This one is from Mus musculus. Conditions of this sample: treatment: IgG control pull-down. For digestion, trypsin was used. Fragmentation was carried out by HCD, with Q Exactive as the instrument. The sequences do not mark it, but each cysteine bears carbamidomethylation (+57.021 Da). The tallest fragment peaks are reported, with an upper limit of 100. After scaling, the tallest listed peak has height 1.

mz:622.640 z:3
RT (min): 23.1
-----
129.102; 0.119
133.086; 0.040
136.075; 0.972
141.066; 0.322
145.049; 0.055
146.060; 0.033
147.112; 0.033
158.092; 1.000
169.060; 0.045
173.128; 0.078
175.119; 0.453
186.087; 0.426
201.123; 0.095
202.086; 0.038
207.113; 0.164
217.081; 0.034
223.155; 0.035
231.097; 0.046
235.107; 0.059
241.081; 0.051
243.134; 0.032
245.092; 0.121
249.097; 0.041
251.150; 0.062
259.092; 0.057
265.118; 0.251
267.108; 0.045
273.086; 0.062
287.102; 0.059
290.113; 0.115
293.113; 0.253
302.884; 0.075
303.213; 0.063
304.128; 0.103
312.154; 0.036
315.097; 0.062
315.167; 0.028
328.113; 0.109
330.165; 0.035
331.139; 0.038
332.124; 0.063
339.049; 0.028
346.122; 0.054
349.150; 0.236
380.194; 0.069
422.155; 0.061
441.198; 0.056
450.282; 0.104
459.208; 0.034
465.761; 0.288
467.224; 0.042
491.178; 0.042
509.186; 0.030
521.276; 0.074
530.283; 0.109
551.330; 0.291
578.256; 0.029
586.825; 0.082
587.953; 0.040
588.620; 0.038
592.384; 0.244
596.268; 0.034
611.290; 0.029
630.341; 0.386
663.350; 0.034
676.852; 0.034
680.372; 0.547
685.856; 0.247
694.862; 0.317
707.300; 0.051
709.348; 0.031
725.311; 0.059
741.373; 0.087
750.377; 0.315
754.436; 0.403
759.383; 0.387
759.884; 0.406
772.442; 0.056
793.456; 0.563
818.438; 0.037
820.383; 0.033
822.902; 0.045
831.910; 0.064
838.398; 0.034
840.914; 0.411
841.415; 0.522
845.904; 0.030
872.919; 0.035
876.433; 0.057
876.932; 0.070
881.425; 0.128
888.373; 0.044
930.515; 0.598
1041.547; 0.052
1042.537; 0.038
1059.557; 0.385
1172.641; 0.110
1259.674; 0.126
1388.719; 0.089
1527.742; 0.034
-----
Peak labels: y1 +R 175.12, y2 +K 303.21, y3 +F 450.28, y4 +T 551.33, y5 +E 680.37, y6 +L 793.46, y7 +H 930.52, y7(2+) 465.76, y8 +E 1059.56, y8(2+) 530.28, y9 +L 1172.64, y9(2+) 586.83, y10 +S 1259.67, y10(2+) 630.34, y11 +E 1388.72, y11(2+) 694.86, y12(2+) +E 759.38, y13(2+) +Y 840.91, y14(2+) +A 876.43, b2 +NA 186.09, b3 +Y 349.15, y5-17 663.35, y8-18 1041.55, y8-17 1042.54, y8-18(2+) 521.28, y11-18(2+) 685.86, y12-18(2+) 750.38, y13-18(2+) 831.91, b2-17 169.06, b3-18 331.14, b3-17 332.12, a2 158.09, int. SL-28 173.13, int. SL 201.12, int. AY-28 207.11, int. ES 217.08, int. HL-28 223.16, int. ET 231.10, int. AY 235.11, int. EE-18 241.08, int. LE 243.13, int. EH-18 249.10, int. HL 251.15, int. EE 259.09, int. YE-28 265.12, int. EH 267.11, int. YE 293.11, int. ESL-18 312.15, int. EES-18 328.11, int. ESL 330.17, int. EES 346.12, int. LEH 380.19, int. YEE 422.16, int. EESL 459.21, int. SLEH 467.22, int. YEES 509.19, imm(Y) 136.08, y12(2+) isotope 759.88, y13(2+) isotope 841.42, y14(2+) isotope 876.93
Suggested sequence: NAYEESLEHLETFKR
Confidence: 0.99
Share of listed intensity explained: 80%
Bonds covered: 14 of 14
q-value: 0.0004
Residues the ladder does not order: none